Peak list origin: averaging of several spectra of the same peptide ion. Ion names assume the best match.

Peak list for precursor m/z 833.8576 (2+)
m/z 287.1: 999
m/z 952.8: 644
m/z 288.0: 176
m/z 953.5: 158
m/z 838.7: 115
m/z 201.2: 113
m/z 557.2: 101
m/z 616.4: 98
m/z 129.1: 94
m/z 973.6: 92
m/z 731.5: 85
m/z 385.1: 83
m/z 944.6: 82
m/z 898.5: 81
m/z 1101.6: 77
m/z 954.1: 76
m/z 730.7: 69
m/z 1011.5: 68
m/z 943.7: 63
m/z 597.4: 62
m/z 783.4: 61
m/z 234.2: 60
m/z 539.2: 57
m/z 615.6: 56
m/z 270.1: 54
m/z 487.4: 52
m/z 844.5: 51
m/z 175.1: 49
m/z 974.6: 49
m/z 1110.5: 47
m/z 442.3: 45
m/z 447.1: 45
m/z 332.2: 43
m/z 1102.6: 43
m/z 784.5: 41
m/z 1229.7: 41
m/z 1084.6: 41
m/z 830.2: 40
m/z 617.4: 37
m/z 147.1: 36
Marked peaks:
147.1: y1 +K
234.2: y2 +S
597.4: y5 +FTD
783.4: y7 +AD
898.5: y8 +D
1011.5: y9 +I
1110.5: y10 +V
270.1: b3 +PGD
385.1: b4 +D
442.3: b5 +G
557.2: b6 +D
129.1: y1-18
332.2: y3-17
539.2: b6-18
Assignment: PGDDGDVIDADFTDSK (0.90)
PTMs: none | Molecular formula: C69H103N17O31 | Calculated monoisotopic mass: 1665.7006 Da | Bonds covered: 10 of 15

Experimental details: The sample under study is from Zea mays. The technique used to fragment the peptides was HCD. Fragment masses are of low resolution, good to about 0.5 m/z.